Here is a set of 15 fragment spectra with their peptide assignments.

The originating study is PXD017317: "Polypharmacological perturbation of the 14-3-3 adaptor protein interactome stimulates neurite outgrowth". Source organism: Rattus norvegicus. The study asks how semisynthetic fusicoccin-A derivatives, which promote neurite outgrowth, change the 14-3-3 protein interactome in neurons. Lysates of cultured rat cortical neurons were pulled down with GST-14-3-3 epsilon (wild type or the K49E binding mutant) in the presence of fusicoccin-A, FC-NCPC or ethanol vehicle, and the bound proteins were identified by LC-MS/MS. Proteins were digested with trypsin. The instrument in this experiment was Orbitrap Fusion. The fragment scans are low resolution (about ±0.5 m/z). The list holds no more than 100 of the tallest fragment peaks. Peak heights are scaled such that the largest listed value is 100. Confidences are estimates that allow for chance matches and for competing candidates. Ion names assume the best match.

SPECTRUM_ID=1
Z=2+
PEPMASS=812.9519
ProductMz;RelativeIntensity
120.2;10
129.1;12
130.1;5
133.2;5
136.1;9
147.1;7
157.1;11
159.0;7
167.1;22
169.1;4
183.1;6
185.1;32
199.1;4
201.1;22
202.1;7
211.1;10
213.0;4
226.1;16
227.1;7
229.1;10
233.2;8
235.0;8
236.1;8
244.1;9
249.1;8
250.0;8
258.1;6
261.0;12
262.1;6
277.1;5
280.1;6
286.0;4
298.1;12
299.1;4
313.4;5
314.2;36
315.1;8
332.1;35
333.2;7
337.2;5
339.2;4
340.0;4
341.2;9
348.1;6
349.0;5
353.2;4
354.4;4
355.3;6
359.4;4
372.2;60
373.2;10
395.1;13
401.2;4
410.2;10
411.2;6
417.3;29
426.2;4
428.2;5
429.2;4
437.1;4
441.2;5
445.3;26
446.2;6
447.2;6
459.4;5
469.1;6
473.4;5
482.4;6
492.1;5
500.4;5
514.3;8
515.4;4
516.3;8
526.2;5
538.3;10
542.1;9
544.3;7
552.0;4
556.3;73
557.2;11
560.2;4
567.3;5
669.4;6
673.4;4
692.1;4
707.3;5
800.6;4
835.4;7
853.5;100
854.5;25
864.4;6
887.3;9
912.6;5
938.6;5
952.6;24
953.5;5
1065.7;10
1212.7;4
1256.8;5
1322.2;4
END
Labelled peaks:
120.2	immonium F
129.1	y1-H2O
147.1	y1
201.1	a2
211.1	b2-H2O
229.1	b2
258.1	y2-NH3
298.1	a3
355.3	y3-NH3
372.2	y3
373.2	y3 13C
395.1	b4-H2O
441.2	y4-H2O
459.4	y4
538.3	y5-H2O
556.3	y5
557.2	y5 13C
560.2	b5
669.4	y6
673.4	b6
835.4	y8-H2O
853.5	y8
854.5	y8 13C
952.6	y9
953.5	y9 13C
1065.7	y10
1212.7	y11
Top candidate: DLPSFLVPSLPSPQK
Conf.: 99%
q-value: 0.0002 | Order taken from the database: D1-L2, P3-S4, P8-S9, P13-Q14

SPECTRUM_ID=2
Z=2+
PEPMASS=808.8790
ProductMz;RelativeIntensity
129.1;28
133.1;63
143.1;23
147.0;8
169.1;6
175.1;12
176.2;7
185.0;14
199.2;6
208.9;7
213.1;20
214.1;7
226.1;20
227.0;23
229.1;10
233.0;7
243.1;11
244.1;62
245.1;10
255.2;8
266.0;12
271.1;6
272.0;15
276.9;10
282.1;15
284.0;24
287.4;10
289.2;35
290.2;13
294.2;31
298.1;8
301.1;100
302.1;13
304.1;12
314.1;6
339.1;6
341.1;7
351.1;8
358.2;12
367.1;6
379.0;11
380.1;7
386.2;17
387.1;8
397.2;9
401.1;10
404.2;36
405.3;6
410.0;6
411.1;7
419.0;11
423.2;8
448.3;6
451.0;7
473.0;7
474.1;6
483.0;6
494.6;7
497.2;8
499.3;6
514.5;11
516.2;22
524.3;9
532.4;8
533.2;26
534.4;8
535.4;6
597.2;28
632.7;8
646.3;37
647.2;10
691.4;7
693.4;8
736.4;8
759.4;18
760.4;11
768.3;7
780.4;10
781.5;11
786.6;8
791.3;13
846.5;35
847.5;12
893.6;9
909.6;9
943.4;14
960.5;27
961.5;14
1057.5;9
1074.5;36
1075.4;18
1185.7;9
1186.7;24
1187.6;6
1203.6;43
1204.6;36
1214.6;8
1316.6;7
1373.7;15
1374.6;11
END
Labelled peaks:
133.1	y1
226.1	b2-H2O
227.0	b2-NH3
244.1	b2
271.1	y2-H2O
289.2	y2
301.1	b3
386.2	a4
397.2	b4-NH3
404.2	y3
405.3	y3 13C
516.2	y4-NH3
533.2	y4
534.4	y4 13C
646.3	y5
647.2	y5 13C
759.4	y6
760.4	y6 13C
846.5	y7
847.5	y7 13C
943.4	y8-NH3 or a9
960.5	y8
961.5	y8 13C
1057.5	y9-NH3
1074.5	y9
1075.4	y9 13C
1203.6	y10
1204.6	y10 13C
1316.6	y11
1373.7	y12
1374.6	y12 13C
Top candidate: DQGLENNSLLEDRN
Conf.: 99%
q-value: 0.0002 | Protein: Potassium channel subfamily K member 10 (Kcnk10, Q9JIS4) | Order taken from the database: D1-Q2

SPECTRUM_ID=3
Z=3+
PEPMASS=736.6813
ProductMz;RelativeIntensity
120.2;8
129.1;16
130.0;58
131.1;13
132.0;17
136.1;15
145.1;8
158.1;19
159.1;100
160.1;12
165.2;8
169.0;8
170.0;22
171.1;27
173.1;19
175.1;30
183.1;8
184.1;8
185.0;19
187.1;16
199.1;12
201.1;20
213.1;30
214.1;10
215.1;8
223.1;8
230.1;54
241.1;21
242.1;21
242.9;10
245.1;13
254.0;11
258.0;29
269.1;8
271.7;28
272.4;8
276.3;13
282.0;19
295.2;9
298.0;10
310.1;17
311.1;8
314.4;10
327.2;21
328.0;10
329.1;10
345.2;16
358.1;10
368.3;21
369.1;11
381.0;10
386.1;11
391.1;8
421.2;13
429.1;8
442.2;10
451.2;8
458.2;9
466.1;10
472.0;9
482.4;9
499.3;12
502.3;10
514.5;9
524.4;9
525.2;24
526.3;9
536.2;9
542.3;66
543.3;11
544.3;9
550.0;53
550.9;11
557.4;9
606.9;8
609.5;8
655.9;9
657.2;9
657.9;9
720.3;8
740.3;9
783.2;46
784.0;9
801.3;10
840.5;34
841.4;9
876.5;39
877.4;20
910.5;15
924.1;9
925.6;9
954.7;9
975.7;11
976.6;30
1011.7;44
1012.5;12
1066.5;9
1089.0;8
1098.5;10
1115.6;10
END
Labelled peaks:
136.1	immonium Y
159.1	immonium W
175.1	y1
230.1	a2
258.0	b2
345.2	b3
429.1	y8^2
458.2	b4
514.5	y10^2
542.3	y5
543.3	y5 13C
550.0	y11^2
657.2	y6
657.9	y13^2
783.2	y15^2
840.5	y16^2
1011.7	y20^2
1098.5	y11
Top candidate: WASLADSYTDAGLAEDGPGRR
Conf.: 99%
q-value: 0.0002 | Protein: Centrosomal protein 170B (Cep170b, D4A1G8) | Order taken from the database: S7-Y8, T9-D10, G12-L13, A14-E15, G17-R20

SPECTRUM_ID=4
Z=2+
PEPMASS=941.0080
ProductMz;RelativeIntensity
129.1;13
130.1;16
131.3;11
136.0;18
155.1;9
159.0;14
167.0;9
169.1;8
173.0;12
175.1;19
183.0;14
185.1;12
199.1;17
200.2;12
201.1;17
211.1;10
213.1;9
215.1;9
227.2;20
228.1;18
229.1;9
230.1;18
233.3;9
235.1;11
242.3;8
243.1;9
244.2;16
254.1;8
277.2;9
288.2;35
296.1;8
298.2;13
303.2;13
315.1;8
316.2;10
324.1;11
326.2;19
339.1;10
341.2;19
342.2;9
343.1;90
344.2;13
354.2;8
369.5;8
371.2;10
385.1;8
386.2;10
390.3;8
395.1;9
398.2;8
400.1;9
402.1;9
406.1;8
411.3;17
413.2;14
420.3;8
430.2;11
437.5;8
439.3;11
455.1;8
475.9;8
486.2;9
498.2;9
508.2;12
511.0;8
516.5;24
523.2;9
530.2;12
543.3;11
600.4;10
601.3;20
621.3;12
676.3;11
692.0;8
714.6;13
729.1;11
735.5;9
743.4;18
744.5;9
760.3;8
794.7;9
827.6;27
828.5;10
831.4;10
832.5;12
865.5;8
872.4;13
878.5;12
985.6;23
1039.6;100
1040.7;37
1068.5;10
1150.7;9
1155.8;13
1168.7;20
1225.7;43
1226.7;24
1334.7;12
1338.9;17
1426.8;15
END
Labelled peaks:
175.1	y1
211.1	b2-NH3
228.1	b2
303.2	y2
315.1	a3
326.2	b3-NH3
343.1	b3
439.3	b4-NH3
530.2	y5
543.3	b5
601.3	y6
827.6	y8 or y16^2
1039.6	y10
1040.7	y10 13C
1168.7	y11
1225.7	y12
1226.7	y12 13C
1334.7	b13-NH3
1338.9	y13
Top candidate: LNDISLGEPDLLAAGVQR
Conf.: 99%
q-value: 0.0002 | Order taken from the database: L1-N2, I4-S5, P9-L12, A14-V16

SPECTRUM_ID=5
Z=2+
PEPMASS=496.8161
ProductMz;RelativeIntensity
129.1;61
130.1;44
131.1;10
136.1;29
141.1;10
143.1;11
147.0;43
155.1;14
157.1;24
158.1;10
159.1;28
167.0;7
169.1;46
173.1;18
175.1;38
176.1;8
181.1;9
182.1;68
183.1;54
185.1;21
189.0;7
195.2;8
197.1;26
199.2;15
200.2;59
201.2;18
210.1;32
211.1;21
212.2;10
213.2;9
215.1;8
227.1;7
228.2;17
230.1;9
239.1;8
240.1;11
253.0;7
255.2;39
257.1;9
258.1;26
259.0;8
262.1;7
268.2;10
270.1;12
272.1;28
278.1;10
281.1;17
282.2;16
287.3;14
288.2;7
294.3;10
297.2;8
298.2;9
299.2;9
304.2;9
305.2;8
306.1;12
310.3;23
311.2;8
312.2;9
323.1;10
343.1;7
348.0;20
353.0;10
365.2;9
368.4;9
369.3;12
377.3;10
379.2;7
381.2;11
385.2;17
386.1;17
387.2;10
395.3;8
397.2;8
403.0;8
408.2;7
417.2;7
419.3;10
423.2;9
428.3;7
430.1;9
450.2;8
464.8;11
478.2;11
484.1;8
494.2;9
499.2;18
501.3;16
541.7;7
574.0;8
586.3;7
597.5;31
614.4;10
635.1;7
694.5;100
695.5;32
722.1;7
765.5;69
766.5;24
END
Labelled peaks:
157.1	y1-H2O
175.1	y1
200.2	a2
210.1	b2-H2O
228.2	b2
255.2	y2-NH3
272.1	y2
281.1	b3-H2O
299.2	b3
379.2	b4-NH3
385.2	y3
478.2	b5-NH3
597.5	y5
694.5	y6
695.5	y6 13C
765.5	y7
766.5	y7 13C
Top candidate: QVAPVLLPR
Conf.: 99%
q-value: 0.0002 | Protein: Mitogen activated protein kinase binding protein 1 (Mapkbp1, D3ZSY0) | Order taken from the database: Q1-V2, V5-L6

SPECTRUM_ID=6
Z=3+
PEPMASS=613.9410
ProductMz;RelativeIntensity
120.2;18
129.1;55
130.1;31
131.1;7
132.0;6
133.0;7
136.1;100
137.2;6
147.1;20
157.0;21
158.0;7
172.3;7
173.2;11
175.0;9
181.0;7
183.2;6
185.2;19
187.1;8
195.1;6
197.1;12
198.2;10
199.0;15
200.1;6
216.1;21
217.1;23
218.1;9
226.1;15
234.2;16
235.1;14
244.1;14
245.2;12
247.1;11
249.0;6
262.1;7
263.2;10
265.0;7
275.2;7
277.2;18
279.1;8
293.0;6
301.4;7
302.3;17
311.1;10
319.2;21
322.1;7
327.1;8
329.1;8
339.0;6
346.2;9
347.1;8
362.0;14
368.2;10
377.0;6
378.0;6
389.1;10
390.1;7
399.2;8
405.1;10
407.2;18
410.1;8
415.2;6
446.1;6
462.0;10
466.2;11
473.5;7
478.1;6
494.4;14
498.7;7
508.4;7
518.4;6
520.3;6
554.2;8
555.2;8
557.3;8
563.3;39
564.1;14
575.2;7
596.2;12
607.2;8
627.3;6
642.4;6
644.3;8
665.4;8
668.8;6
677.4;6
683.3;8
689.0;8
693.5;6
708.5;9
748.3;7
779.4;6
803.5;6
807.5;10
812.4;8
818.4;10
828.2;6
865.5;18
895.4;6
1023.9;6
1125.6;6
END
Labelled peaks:
129.1	y1-H2O
136.1	immonium Y
147.1	y1
216.1	a2
226.1	b2-H2O
244.1	b2
319.2	y3
407.2	b3
466.2	y4
554.2	b4
563.3	y5
564.1	y5 13C
644.3	y11^2
665.4	b5-H2O
677.4	y6
683.3	b5
865.5	y8
Top candidate: QDYFEYESTNPFTAK
Conf.: 98%
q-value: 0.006 | Order taken from the database: Q1-D2, Y6-E7, S8-T9, T13-A14

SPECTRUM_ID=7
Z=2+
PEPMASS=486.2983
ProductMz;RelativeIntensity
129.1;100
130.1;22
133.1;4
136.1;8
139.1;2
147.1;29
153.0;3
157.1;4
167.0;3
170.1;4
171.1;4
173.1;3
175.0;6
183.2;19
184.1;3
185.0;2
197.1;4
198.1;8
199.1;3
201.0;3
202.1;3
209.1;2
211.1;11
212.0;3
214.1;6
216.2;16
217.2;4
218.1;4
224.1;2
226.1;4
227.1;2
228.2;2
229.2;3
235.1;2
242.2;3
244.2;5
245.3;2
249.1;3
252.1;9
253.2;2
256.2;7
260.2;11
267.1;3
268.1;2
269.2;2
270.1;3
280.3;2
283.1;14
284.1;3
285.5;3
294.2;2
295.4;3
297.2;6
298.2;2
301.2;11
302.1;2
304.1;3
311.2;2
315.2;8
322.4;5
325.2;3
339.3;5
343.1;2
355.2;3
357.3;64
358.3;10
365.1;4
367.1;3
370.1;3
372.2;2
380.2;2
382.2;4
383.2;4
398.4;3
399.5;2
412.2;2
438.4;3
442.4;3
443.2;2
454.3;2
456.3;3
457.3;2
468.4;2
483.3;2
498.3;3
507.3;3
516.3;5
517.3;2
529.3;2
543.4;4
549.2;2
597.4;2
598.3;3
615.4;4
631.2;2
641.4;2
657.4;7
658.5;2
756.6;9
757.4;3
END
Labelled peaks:
129.1	y1-H2O
147.1	y1
198.1	b2-H2O
216.2	b2
260.2	y2
297.2	b3-H2O
315.2	b3
357.3	y3
358.3	y3 13C
412.2	b4-NH3
456.3	y4
516.3	b5
517.3	b5 13C
543.4	y5
597.4	b6-H2O
598.3	b6-NH3
615.4	b6
657.4	y6
658.5	y6 13C
756.6	y7
757.4	y7 13C
Top candidate: SKVNSVPLK
Conf.: 99%
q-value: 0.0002 | Protein: TBC domain-containing protein (Tbc1d22b, A6JJV3) | Order taken from the database: S1-K2

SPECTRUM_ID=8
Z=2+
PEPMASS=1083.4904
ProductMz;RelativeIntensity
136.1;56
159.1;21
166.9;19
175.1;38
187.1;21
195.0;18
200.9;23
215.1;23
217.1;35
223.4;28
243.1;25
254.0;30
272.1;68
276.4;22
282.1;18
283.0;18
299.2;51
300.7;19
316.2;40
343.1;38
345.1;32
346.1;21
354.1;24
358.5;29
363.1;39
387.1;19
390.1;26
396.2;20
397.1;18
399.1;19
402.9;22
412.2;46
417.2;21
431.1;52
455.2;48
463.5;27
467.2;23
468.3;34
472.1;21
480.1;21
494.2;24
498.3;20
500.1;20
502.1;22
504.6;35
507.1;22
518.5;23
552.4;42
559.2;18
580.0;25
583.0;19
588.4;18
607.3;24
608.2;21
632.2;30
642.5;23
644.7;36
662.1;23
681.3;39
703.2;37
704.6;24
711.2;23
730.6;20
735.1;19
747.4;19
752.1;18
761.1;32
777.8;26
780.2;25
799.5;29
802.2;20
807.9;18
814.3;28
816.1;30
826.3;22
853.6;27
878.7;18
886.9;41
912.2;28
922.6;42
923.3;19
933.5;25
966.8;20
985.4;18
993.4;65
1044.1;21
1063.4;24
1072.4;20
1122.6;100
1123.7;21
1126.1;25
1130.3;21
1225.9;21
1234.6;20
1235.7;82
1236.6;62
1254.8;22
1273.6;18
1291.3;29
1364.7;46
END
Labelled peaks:
136.1	immonium Y
159.1	immonium W
175.1	y1 or a2
272.1	b3-H2O
363.1	y3
607.3	y5
922.6	y8
993.4	y9
1122.6	y10
1123.7	y10 13C
1235.7	y11
1236.6	y11 13C
1364.7	y12
Top candidate: DSSYYWEIEASEVMLSTR
Conf.: 99%
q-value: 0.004 | Protein: RAF proto-oncogene serine/threonine-protein kinase (Raf1, P11345) | Order taken from the database: D1-W6, S11-V13, M14-L15, S16-R18

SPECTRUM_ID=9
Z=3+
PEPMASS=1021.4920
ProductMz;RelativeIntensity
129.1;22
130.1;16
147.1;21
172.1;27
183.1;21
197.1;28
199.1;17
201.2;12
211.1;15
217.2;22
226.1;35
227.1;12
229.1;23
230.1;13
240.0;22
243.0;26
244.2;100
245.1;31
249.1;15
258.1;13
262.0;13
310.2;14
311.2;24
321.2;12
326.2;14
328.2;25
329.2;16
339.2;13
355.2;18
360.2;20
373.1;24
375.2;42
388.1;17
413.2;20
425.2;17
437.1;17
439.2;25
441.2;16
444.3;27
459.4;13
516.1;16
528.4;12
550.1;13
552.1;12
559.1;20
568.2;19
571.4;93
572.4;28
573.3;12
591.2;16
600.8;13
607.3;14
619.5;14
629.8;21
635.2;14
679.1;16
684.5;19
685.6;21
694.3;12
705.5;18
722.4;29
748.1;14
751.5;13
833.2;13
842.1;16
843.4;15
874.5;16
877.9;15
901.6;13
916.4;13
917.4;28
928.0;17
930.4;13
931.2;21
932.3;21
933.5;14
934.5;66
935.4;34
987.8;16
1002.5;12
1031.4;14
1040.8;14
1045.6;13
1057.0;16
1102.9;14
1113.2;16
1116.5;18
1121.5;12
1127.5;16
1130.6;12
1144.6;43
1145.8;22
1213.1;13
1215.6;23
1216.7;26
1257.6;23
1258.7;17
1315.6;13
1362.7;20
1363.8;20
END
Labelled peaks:
147.1	y1
172.1	b2
226.1	b3-NH3 or y2-H2O
244.2	y2
326.2	b4-H2O
375.2	y3
571.4	y5
572.4	y5 13C
635.2	b7
684.5	y6
722.4	b8
751.5	b15^2
842.1	b17-H2O^2
916.4	b10-H2O
917.4	b10-NH3
930.4	y8
934.5	b10
935.4	b10 13C
1031.4	b11
1116.5	a12
1127.5	b12-NH3
1144.6	b12
1215.6	y11
1257.6	b13
1258.7	b13 13C
1362.7	y12
1363.8	y12 13C
Top candidate: NGATGPHSPDPLLDEQAFGDLMDLPVMPK
Conf.: 99%
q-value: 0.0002 | Protein: CDC42 effector protein (Rho GTPase binding) 4 (Predicted), isoform CRA_a (Cdc42ep4, A0A8I5Y758) | Order taken from the database: N1-G2, A3-H7, P9-D10, D14-E15, Q16-A17, G19-L21, M22-D23, P25-V26

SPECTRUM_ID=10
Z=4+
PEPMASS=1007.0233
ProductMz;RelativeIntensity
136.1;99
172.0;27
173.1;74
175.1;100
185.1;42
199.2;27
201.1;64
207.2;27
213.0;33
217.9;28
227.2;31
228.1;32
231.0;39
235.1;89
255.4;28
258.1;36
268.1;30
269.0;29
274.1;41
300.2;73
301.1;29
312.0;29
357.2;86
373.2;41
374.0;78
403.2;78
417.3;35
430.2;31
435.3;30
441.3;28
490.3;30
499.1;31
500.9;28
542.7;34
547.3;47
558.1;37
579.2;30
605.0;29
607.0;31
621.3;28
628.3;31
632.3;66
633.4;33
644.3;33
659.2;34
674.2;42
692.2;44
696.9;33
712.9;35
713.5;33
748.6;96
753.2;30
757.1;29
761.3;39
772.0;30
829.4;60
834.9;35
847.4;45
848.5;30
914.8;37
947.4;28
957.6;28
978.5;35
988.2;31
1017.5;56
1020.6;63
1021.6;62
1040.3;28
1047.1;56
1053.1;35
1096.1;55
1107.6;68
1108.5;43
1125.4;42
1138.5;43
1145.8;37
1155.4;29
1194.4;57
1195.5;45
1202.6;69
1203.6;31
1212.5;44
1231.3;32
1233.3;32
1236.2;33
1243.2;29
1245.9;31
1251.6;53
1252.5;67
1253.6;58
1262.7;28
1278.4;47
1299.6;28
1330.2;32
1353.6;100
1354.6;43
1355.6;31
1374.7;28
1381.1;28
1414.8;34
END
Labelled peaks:
136.1	immonium Y
173.1	a2
175.1	y1
201.1	b2
300.2	b3
607.0	b11^2
712.9	b13^2
978.5	b9
1020.6	y10
1096.1	y22^2
1107.6	y11
1108.5	y11 13C
1145.8	y23^2
1212.5	b11
1251.6	y25^2
1414.8	y14
Top candidate: TVVMPIAHEFSPDVVLVSAGFDAVEGHLSPLGGYSVTAR
Conf.: 90%
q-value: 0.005 | Protein: Histone deacetylase (Hdac5, A0A8I6G4R8) | Order taken from the database: T1-V2, M4-E9, F10-S11, P12-D13, V15-L16, S18-E25, G26-L28, P30-A38

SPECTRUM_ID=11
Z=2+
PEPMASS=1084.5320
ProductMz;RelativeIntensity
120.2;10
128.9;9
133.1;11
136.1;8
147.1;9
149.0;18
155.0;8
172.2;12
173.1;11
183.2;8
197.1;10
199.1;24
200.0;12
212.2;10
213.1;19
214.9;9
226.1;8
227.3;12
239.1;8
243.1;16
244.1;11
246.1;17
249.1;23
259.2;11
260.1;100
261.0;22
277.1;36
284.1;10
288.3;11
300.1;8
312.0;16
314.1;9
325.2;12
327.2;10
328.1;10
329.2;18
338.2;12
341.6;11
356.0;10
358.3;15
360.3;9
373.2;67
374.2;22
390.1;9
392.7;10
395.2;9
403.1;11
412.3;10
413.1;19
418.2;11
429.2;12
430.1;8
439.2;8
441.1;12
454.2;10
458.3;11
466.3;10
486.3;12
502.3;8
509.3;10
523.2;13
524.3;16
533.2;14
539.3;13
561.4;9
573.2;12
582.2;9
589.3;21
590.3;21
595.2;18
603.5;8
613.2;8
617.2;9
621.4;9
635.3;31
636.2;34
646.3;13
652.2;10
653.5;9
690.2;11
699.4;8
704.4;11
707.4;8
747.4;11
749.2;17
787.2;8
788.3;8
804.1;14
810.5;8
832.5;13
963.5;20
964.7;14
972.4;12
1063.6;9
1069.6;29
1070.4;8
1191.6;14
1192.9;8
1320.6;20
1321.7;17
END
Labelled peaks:
120.2	immonium F
172.2	a2
312.0	b3-NH3
329.2	b3
441.1	b4-NH3
458.3	b4 or y4-H2O
589.3	y5
613.2	b6-NH3
704.4	y6
832.5	y7
963.5	y8
964.7	y8 13C
1191.6	y10
1320.6	y11
1321.7	y11 13C
Top candidate: QAEETAAFEEVMKDLSLTR
Conf.: 90%
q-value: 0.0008 | Order taken from the database: Q1-E3, E4-F8, E10-V11, L15-R19

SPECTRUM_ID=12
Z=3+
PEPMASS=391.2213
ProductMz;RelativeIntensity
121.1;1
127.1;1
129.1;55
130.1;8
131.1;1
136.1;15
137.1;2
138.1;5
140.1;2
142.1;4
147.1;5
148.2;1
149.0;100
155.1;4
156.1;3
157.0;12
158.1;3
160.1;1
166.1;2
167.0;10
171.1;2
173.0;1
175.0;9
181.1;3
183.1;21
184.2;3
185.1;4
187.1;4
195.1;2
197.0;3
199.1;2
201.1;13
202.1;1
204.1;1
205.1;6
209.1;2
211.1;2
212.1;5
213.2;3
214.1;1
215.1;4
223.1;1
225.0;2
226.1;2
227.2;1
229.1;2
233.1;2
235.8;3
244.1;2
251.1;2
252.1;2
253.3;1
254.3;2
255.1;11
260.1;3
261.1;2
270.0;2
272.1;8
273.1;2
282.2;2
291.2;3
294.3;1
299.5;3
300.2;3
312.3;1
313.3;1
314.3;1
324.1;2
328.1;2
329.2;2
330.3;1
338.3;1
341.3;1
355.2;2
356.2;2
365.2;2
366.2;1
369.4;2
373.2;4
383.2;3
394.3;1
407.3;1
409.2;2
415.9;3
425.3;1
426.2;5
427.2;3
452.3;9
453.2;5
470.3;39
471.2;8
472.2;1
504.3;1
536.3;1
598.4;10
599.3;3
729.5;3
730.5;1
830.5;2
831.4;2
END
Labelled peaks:
157.0	y1-H2O
175.0	y1
201.1	a2
255.1	y2-NH3
272.1	y2
373.2	y3
415.9	y7^2
452.3	y4-H2O
470.3	y4
471.2	y4 13C
598.4	y5
599.3	y5 13C
729.5	y6
730.5	y6 13C
830.5	y7
831.4	y7 13C
Top candidate: EVITMKPTPR
Conf.: 99%
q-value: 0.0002 | Order taken from the database: E1-I3

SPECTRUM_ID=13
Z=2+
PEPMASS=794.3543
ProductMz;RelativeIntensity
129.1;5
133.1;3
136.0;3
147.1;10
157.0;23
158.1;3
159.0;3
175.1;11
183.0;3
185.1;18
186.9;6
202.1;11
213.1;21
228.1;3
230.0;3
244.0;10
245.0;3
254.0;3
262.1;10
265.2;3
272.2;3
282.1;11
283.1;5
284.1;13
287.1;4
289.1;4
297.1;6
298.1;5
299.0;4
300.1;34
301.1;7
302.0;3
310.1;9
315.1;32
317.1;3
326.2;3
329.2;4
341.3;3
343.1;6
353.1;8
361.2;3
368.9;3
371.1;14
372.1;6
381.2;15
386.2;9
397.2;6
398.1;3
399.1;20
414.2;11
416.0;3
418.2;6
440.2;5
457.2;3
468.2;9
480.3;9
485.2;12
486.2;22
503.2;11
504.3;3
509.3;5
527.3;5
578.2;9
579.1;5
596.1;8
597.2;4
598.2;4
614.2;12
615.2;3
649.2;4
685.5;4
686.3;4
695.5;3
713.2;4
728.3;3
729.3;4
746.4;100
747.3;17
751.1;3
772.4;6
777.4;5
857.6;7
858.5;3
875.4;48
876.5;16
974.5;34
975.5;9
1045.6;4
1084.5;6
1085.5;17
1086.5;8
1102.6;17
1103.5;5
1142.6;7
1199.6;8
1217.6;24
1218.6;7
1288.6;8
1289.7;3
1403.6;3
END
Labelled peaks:
157.0	a2 or y1-H2O
175.1	y1
185.1	b2
262.1	y2
272.2	a3
282.1	b3-H2O
300.1	b3
353.1	b4-H2O
361.2	y3
371.1	b4
418.2	y4
468.2	b5-H2O
486.2	b5
578.2	y5
614.2	b6
615.2	b6 13C
649.2	y6
713.2	b7
728.3	y7-H2O
729.3	y7-NH3
746.4	y7
747.3	y7 13C
875.4	y8
876.5	y8 13C
974.5	y9
975.5	y9 13C
1084.5	y10-H2O
1085.5	y10-NH3
1086.5	y10-NH3 13C
1102.6	y10
1103.5	y10 13C
1217.6	y11
1218.6	y11 13C
1288.6	y12
1289.7	y12 13C
1403.6	y13
Top candidate: SPDADQVEPAC[Carbamidomethyl]GVSR
Conf.: 99%
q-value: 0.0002 | Protein: Protein FAM110B (Fam110b, Q5BJX5) | Order taken from the database: S1-P2

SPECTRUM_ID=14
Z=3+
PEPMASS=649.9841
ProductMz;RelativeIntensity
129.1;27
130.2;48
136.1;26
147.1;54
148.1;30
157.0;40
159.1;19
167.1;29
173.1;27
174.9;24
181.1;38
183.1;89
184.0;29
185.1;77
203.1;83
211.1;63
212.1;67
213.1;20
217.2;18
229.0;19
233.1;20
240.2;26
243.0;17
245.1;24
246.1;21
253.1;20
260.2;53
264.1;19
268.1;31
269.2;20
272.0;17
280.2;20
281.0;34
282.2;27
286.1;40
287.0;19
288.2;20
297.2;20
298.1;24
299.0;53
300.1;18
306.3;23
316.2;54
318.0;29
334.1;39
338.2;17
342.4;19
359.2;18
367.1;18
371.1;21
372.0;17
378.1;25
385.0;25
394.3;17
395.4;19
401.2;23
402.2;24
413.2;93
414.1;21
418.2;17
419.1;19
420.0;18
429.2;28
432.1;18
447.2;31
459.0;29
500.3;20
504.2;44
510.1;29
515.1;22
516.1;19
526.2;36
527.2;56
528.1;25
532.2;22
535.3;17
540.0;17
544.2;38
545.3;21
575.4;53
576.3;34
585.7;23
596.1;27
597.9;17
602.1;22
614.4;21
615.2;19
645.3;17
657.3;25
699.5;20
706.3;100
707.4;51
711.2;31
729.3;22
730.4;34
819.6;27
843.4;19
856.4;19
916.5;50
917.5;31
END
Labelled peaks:
129.1	y1-H2O
147.1	y1
185.1	b2-H2O
203.1	b2
260.2	y2
286.1	b3-H2O
401.2	b4
504.2	y4
515.1	b5
575.4	y5
706.3	y6
707.4	y6 13C
819.6	y7
916.5	y8
917.5	y8 13C
Top candidate: DSTPNSLDSDPLMAMLLK
Conf.: 99%
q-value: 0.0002 | Protein: Neuron navigator 1 (Nav1, D4A5I4) | Order taken from the database: D1-S2, T3-P4, S6-D10, M15-L16

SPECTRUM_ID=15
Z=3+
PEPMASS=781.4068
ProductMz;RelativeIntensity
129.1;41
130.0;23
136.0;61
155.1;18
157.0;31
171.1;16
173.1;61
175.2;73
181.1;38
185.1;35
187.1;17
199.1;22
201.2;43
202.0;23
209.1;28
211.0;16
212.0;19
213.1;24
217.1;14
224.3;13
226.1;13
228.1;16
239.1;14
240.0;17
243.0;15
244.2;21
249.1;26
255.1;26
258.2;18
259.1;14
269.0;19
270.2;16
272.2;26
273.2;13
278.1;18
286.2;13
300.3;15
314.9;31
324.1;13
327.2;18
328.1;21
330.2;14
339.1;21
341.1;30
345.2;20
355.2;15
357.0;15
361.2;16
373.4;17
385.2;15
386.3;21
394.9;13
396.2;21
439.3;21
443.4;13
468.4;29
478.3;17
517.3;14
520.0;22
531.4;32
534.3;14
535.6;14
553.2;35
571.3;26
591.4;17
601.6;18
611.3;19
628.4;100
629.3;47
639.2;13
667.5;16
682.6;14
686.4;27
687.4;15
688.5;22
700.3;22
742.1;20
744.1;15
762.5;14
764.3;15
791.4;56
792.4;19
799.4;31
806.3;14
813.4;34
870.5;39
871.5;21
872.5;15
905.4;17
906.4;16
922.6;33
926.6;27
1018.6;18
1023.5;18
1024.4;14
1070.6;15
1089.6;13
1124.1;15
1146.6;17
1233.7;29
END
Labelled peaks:
173.1	a2
175.2	y1
201.2	b2
258.2	b3
272.2	y2
286.2	b6^2
468.4	y4
571.3	b6
686.4	y6
799.4	y7
870.5	y8 or b9
1070.6	y10 or b11
Top candidate: SLGGKQPSDSISDTVALSMPVPR
Conf.: 99%
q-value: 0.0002 | Order taken from the database: S1-L2, G4-Q6, P7-A16, S18-M19, P20-V21